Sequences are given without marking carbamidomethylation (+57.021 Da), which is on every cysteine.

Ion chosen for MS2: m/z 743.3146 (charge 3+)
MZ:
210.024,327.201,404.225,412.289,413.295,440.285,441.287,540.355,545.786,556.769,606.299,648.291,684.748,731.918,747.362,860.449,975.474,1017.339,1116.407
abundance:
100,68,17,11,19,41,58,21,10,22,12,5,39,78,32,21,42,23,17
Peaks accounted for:
404.225  y3
648.291  y5
747.362  y6
860.449  y7
975.474  y8
556.769  y9++
606.299  y10++
1017.339  b9
1116.407  b10
684.748  b12++
Peptide matches:
#1 MGGTHEECDVHDIVEDTQR: probable
Modified residues: only the fixed ones; Chemical formula: C88H138N28O36S2; Monoisotopic mass: 2226.9270 Da; Precursor error: -2.3 ppm; Intensity explained: 36%; Bonds covered: 7 of 18; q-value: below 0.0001; From protein: Glyoxalase (elbB, Q88CG1); Precursor neutral mass: 2226.922 Da

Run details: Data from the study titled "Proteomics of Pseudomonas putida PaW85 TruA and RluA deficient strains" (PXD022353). The sample was taken from Pseudomonas putida KT2440. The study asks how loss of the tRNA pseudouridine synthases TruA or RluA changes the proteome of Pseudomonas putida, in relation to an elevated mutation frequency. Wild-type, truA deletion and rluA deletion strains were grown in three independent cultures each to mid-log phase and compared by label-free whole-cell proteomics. Recorded for this sample: strain: PaW85 (KT2440 isogenic); material: whole cells; genotype: rluA deletion; medium: M9 glucose + casamino acids; time: mid-log phase. The enzyme used for digestion was trypsin. Acquisition instrument: LTQ Orbitrap XL.